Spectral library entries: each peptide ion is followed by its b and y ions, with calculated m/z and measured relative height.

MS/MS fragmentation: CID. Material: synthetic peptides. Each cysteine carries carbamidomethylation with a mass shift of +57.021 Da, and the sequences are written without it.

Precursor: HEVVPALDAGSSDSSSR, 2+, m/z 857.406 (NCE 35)
267.109 : 79 <b(2)>
349.183 : 20 <y(3)>
366.177 : 121 <b(3)>
427.186 : 1 <y(9)^2>
436.215 : 78 <y(4)>
465.246 : 297 <b(4)>
484.699 : 1 <y(10)^2>
495.256 : 1 <b(10)^2>
551.242 : 8 <y(5)>
562.298 : 4 <b(5)>
576.760 : 1 <y(12)^2>
582.288 : 1 <b(12)^2>
625.286 : 36 <y(13)^2>
633.336 : 20 <b(6)>
638.274 : 7 <y(6)>
674.821 : 13 <y(14)^2>
683.318 : 1 <b(14)^2>
724.355 : 5 <y(15)^2>
725.306 : 20 <y(7)>
726.834 : 8 <b(15)^2>
746.420 : 46 <b(7)>
770.350 : 4 <b(16)^2>
782.328 : 34 <y(8)>
788.876 : 5 <y(16)^2>
853.365 : 6 <y(9)>
861.446 : 1 <b(8)>
932.484 : 22 <b(9)>
968.392 : 82 <y(10)>
989.505 : 3 <b(10)>
1076.537 : 6 <b(11)>
1081.476 : 38 <y(11)>
1152.513 : 26 <y(12)>
1163.569 : 3 <b(12)>
1249.566 : 1000 <y(13)>
1278.596 : 41 <b(13)>
1348.634 : 142 <y(14)>
1365.628 : 2 <b(14)>
1447.702 : 161 <y(15)>
1452.660 : 1 <b(15)>
1539.692 : 1 <b(16)>
1576.745 : 15 <y(16)>

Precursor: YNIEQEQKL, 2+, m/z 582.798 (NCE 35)
259.153 : 14 <y(4)^2>
260.197 : 342 <y(2)>
278.114 : 893 <b(2)>
323.182 : 12 <y(5)^2>
388.255 : 224 <y(3)>
391.198 : 264 <b(3)>
444.245 : 76 <y(7)^2>
501.267 : 68 <y(8)^2>
517.251 : 679 <b(8)^2>
517.298 : 679 <y(4)>
520.240 : 297 <b(4)>
645.357 : 302 <y(5)>
648.299 : 259 <b(5)>
774.399 : 878 <y(6)>
777.341 : 144 <b(6)>
887.483 : 1000 <y(7)>
905.400 : 523 <b(7)>
1001.526 : 83 <y(8)>
1033.495 : 71 <b(8)>

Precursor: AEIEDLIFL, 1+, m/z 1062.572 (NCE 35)
314.171 : 11 <b(3)>
392.254 : 8 <y(3)>
443.214 : 37 <b(4)>
505.338 : 21 <y(4)>
558.241 : 68 <b(5)>
620.365 : 25 <y(5)>
671.325 : 406 <b(6)>
749.408 : 14 <y(6)>
784.409 : 1000 <b(7)>
862.492 : 24 <y(7)>
931.477 : 997 <b(8)>
991.535 : 1 <y(8)>

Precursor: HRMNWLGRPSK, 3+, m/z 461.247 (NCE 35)
147.113 : 26 <y(1)>
147.587 : 26 <b(2)^2>
166.102 : 3 <y(3)^2>
213.108 : 13 <b(3)^2>
234.145 : 18 <y(2)>
244.153 : 5 <y(4)^2>
270.129 : 52 <b(4)^2>
272.664 : 21 <y(5)^2>
294.167 : 44 <b(2)>
329.206 : 60 <y(6)^2>
331.198 : 48 <y(3)>
363.169 : 558 <b(5)^2>
419.711 : 392 <b(6)^2>
422.245 : 42 <y(7)^2>
425.208 : 49 <b(3)>
479.267 : 21 <y(8)^2>
487.299 : 40 <y(4)>
526.272 : 206 <b(8)^2>
539.251 : 125 <b(4)>
544.320 : 1000 <y(5)>
574.798 : 7 <b(9)^2>
618.314 : 268 <b(10)^2>
622.838 : 104 <y(10)^2>
657.404 : 207 <y(6)>
725.330 : 162 <b(5)>
838.414 : 12 <b(6)>
843.484 : 17 <y(7)>
895.436 : 2 <b(7)>
957.526 : 5 <y(8)>
1088.567 : 4 <y(9)>

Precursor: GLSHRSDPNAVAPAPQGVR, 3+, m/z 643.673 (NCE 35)
198.106 : 2 <b(4)^2>
230.137 : 12 <y(4)^2>
258.145 : 9 <b(3)>
274.187 : 11 <y(2)>
276.156 : 14 <b(5)^2>
278.664 : 21 <y(5)^2>
314.182 : 11 <y(6)^2>
331.209 : 16 <y(3)>
362.709 : 104 <y(7)^2>
377.186 : 22 <b(7)^2>
395.204 : 6 <b(4)>
398.227 : 66 <y(8)^2>
459.267 : 10 <y(4)>
482.733 : 31 <b(9)^2>
518.252 : 180 <b(10)^2>
540.301 : 20 <y(11)^2>
551.305 : 34 <b(5)>
556.320 : 100 <y(5)>
567.786 : 414 <b(11)^2>
588.828 : 125 <y(12)^2>
603.305 : 1000 <b(12)^2>
627.357 : 91 <y(6)>
638.337 : 4 <b(6)>
651.831 : 11 <b(13)^2>
687.350 : 50 <b(14)^2>
724.410 : 644 <y(7)>
753.364 : 104 <b(7)>
767.908 : 18 <y(15)^2>
795.447 : 224 <y(8)>
799.905 : 16 <b(16)^2>
828.416 : 27 <b(17)^2>
836.437 : 11 <y(16)^2>
850.417 : 77 <b(8)>
879.953 : 24 <y(17)^2>
894.516 : 50 <y(9)>
936.495 : 3 <y(18)^2>
964.460 : 12 <b(9)>
965.553 : 14 <y(10)>
1035.497 : 7 <b(10)>
1134.565 : 21 <b(11)>
1176.648 : 9 <y(12)>
1205.602 : 32 <b(12)>
1373.692 : 1 <b(14)>

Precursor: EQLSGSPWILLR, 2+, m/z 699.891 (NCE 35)
258.108 : 63 <b(2)>
288.203 : 140 <y(2)>
371.193 : 46 <b(3)>
399.255 : 7 <y(6)^2>
401.287 : 363 <y(3)>
442.771 : 5 <y(7)^2>
458.225 : 29 <b(4)>
471.282 : 3 <y(8)^2>
514.371 : 120 <y(4)>
515.246 : 49 <b(5)>
571.340 : 129 <y(10)^2>
602.278 : 81 <b(6)>
635.369 : 14 <y(11)^2>
797.503 : 1000 <y(6)>
884.535 : 180 <y(7)>
885.410 : 109 <b(8)>
941.557 : 405 <y(8)>
998.494 : 52 <b(9)>
1028.589 : 412 <y(9)>
1111.578 : 25 <b(10)>
1141.673 : 219 <y(10)>
1224.662 : 31 <b(11)>
1269.731 : 1 <y(11)>